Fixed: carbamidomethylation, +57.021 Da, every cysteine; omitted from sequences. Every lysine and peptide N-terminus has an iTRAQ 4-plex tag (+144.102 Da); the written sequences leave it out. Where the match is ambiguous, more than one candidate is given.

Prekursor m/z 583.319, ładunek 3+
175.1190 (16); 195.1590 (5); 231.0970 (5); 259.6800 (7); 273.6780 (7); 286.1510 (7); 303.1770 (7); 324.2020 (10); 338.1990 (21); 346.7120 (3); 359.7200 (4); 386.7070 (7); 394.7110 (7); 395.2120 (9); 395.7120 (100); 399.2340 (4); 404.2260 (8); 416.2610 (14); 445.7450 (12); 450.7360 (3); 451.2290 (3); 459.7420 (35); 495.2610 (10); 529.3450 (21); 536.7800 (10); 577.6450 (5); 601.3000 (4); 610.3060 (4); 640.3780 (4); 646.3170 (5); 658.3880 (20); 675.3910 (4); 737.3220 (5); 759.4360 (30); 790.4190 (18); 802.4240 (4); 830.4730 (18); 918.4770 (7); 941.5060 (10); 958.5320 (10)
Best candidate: KEEDQATEILQR, 0.99
Mods: only the fixed ones
Formula: C68[13C]6H126N20[15N]2O26
Monoisotopic mass: 1746.9356 Da
Matched intensity: 84%
Backbone bonds with an ion: 10 of 11
From protein: Solute carrier family 2, facilitated glucose transporter member 3 (Slc2a3, P32037)
Residues: 217-228
Protein's organism: Mus musculus
Order not shown by the fragments: K1-E2
Peaks accounted for: 175.12: y1, 303.18: y2, 416.26: y3, 529.35: y4, 658.39: y5, 759.44: y6, 830.47: y7, 958.53: y8, 273.68: b2²⁺, 675.39: b3, 338.20: b3²⁺, 790.42: b4, 395.71: b4²⁺, 918.48: b5, 459.74: b5²⁺, 495.26: b6²⁺, 610.31: b8²⁺, 286.15: y2-NH3, 399.23: y3-NH3, 640.38: y5-H2O, 941.51: y8-NH3, 386.71: b4-H2O²⁺, 450.74: b5-H2O²⁺, 451.23: b5-NH3²⁺, 536.78: b7-H2O²⁺, 601.30: b8-H2O²⁺, 577.65: p-NH3³⁺, 231.10: internal TE

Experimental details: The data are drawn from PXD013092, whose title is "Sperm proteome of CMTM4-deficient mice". Source species: Mus musculus. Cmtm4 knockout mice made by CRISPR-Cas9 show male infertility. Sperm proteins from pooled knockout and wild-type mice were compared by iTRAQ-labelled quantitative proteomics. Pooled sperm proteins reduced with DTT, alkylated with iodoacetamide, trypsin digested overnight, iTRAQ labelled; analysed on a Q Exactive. The proteins had been digested by trypsin. The measurements were made on Q Exactive.